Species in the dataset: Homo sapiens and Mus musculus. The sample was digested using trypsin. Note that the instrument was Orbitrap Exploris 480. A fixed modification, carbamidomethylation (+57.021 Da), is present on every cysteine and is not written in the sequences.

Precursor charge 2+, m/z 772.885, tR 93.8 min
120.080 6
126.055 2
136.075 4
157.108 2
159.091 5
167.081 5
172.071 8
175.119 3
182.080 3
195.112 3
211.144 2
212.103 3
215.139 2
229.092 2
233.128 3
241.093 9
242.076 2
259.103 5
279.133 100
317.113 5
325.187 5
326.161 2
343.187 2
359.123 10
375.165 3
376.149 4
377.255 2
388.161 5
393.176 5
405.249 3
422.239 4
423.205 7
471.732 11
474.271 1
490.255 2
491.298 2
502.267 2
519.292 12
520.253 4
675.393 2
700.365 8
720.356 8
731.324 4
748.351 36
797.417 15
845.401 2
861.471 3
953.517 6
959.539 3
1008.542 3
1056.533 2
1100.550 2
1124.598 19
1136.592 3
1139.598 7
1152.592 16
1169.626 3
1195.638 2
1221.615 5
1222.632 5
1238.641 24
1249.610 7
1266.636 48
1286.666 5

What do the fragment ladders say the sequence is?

Charge 2+ and m/z 772.885 put the neutral mass of the precursor at 1543.755 Da.

y ions: C-terminus first, starting mass water plus a proton (19.018):
y1 182.080: +163.062 = Y
y2 279.133: +97.053 = P
y3 393.176: +114.043 = N
y 700.365: +307.189 = residues left unassigned
y 797.417: +97.052 = P
y 953.517: +156.100 = R
y 1139.598: +186.081 = W
y 1286.666: +147.068 = F
Whole peptide (MH+) minus the last y ion: 258.10 = a mass that would fit E + E

For the b series, read from the N-terminus and start from a proton (1.007):
b2 172.071: +171.064 = possibly G + N (order not shown)
b3 259.103: +87.032 = S
b 748.351: +489.248 = residues left unassigned
b 845.401: +97.050 = P
b 1152.592: +307.191 = residues left unassigned
b 1266.636: +114.044 = N
MH+ - H2O - last b ion: 260.12 = possibly L/I + M(+15.99), or P + Y (order not shown)

These steps get as far as (171.064 Da)SFWRP(307.191 Da)NPY, leaving the gaps open.

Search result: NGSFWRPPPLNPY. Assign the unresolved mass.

171.064 Da is NG, whose residues add up to 171.064.
307.191 Da is PPL, whose residues add up to 307.190.
Peptide mass: 1543.757 Da (calculated).

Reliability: secure, 99%
Marked peaks:
  120.080 imm(F)
  136.075 imm(Y)
  159.091 imm(W)
  172.071 b2
  182.080 y1
  195.112 internal PP
  211.144 internal PL
  212.103 internal NP
  241.093 b3-H2O
  242.076 b3-NH3
  259.103 b3
  279.133 y2
  325.187 internal PLN
  343.187 internal WR
  375.165 y3-H2O
  376.149 y3-NH3
  388.161 b4-H2O
  393.176 y3
  405.249 internal PPPL
  422.239 internal PPLN
  423.205 b7++
  471.732 b8++
  490.255 internal FWR
  519.292 internal PPPLN
  520.253 b9++
  700.365 y6
  720.356 a6
  731.324 b6-NH3
  748.351 b6
  797.417 y7
  845.401 b7
  953.517 y8
  1124.598 a10
  1139.598 y9
  1152.592 b10
  1238.641 a11
  1249.610 b11-NH3
  1266.636 b11
  1286.666 y10